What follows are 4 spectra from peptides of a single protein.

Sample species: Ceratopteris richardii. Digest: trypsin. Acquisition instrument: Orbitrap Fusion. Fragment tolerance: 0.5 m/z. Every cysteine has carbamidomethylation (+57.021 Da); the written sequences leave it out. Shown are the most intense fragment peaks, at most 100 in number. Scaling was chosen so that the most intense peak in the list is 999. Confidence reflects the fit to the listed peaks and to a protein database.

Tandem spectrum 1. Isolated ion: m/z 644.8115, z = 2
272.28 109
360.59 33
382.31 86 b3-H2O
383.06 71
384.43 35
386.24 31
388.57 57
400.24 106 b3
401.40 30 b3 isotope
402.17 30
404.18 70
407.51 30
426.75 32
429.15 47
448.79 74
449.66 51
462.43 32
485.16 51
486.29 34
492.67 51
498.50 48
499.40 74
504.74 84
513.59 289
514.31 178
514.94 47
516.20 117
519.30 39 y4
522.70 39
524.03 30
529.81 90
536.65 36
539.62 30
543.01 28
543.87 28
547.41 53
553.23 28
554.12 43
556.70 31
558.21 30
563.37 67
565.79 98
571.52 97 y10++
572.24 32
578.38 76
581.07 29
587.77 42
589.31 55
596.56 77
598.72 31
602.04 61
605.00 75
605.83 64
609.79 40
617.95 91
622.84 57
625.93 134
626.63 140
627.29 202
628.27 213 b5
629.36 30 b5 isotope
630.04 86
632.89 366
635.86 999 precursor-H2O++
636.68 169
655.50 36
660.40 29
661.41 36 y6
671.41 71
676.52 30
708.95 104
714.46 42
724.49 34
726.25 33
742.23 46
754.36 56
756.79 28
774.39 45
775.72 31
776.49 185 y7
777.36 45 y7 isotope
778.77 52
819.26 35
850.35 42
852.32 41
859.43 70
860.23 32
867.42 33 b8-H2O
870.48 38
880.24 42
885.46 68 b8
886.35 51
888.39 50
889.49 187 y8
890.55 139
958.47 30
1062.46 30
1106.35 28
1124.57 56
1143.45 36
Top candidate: FDHIDAADKEK
Certainty: firm
Alternative assignments: none close

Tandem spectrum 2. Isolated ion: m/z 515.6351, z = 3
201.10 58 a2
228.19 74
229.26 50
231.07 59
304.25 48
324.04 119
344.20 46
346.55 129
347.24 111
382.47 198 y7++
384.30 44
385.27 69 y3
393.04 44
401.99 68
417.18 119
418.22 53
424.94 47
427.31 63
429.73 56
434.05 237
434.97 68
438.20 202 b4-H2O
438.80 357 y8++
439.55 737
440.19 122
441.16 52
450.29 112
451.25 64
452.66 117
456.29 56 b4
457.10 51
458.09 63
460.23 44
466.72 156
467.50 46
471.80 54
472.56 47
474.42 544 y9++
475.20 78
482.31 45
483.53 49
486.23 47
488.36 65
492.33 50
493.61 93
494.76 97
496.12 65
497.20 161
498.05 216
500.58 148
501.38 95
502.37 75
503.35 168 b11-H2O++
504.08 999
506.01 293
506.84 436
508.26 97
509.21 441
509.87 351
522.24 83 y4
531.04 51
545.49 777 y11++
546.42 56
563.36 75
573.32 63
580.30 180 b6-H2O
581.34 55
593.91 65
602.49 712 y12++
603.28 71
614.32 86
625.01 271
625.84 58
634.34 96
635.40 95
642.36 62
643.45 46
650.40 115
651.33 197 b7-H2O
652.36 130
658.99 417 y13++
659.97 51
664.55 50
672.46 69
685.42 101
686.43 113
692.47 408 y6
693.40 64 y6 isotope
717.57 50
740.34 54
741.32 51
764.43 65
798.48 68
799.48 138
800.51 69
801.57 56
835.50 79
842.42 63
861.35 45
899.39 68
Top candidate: EVLNAAAIAGIHPLR
Certainty: firm
Alternative assignments: none close

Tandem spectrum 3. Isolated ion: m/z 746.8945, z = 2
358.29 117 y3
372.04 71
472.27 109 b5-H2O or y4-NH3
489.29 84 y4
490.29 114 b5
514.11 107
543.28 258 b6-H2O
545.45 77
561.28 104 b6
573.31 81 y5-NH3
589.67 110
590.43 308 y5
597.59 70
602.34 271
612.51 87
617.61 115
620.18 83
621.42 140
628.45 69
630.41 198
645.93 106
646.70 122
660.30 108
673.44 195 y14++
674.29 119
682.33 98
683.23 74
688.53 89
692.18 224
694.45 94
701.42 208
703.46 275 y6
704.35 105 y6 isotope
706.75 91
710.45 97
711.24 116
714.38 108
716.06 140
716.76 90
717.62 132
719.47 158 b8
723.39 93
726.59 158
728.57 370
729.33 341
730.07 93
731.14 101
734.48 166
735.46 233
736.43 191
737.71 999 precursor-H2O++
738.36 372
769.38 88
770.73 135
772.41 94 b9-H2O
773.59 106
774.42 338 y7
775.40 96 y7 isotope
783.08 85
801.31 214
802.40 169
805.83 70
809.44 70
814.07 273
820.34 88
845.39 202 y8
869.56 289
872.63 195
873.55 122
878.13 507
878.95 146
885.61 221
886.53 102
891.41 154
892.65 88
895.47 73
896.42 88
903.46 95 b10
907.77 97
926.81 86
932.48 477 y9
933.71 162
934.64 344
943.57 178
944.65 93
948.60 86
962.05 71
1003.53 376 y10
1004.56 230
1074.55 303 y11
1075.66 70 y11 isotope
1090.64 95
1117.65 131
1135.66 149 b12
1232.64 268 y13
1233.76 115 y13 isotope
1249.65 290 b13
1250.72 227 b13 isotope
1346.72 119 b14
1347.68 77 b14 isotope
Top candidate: FIGTAASAAITMNPK
Certainty: firm
Alternative assignments: none close

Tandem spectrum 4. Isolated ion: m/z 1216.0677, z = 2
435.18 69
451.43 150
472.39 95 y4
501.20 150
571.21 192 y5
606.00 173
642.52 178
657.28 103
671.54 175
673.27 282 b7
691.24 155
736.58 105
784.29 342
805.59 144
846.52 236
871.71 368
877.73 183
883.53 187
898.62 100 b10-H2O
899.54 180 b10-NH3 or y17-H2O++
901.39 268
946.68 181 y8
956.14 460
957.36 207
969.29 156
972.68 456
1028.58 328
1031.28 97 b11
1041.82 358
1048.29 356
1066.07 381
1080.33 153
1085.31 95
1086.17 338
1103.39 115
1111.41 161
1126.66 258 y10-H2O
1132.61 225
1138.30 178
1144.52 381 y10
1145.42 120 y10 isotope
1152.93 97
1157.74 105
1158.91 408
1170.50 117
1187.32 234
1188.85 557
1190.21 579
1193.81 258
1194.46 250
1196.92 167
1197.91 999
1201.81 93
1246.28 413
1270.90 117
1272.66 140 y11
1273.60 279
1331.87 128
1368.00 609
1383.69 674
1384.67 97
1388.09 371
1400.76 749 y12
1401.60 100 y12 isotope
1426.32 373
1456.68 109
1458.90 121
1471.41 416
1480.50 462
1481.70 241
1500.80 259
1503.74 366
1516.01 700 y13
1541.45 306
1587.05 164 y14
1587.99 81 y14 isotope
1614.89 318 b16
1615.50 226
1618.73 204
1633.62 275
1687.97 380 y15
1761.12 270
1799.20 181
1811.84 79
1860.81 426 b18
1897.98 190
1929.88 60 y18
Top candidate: ATEAENGATADQKPTEMDVDLPK
Certainty: firm
Alternative assignments: none close

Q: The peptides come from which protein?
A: Heat shock 70 kDa protein 14 (KP509_02G028700, A0A8T2V7T7).

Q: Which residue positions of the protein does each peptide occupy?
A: FIGTAASAAITMNPK (47-61), EVLNAAAIAGIHPLR (155-169), ATEAENGATADQKPTEMDVDLPK (546-568), FDHIDAADKEK (722-732).

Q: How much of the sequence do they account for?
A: That is 64 of 837 residues, so 8%.